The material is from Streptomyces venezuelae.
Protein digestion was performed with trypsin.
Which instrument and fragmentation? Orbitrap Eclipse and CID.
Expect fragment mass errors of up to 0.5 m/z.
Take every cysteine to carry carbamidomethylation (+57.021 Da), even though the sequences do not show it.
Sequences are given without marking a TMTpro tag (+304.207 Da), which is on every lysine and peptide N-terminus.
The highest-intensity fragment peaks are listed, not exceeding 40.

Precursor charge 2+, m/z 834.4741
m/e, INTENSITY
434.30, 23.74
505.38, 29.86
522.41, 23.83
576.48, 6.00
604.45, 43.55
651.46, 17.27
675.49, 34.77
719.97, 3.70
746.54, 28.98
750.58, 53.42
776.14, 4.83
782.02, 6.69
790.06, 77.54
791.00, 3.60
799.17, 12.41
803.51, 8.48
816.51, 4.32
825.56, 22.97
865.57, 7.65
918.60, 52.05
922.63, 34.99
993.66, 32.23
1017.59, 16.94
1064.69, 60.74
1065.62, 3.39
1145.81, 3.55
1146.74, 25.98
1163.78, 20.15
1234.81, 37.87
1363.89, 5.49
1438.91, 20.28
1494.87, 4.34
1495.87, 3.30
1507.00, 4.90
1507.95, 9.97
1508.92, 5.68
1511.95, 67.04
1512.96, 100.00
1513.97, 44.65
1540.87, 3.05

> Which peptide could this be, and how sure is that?
EAVAAGDVEKA - high, 99%

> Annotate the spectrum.
790.06: b10^2
1064.69: y8
750.58: y4
918.60: b7
604.45: b3
1234.81: y10
922.63: y6
675.49: b4
993.66: y7
505.38: b2
746.54: b5
1146.74: b9 or y9-NH3
522.41: y2
434.30: b1
825.56: parent-H2O^2
1163.78: y9
651.46: y3
1017.59: b8
803.51: b6
865.57: y5
576.48: a3
1145.81: y9-H2O
1065.62: y8+i

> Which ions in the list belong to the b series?
b1, b2, b3, b4, b5, b6, b7, b8 and b10.

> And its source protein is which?
Small ribosomal subunit protein bS20 (rpsT, A0A5P2D7P3), residues 37 to 47.

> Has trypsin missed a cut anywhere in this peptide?
Missed cleavages: 1; C-terminal to K10.

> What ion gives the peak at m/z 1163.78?
What appears at m/z 1163.78 is y9, namely the last 9 residues (VAAGDVEKA), charge 1+.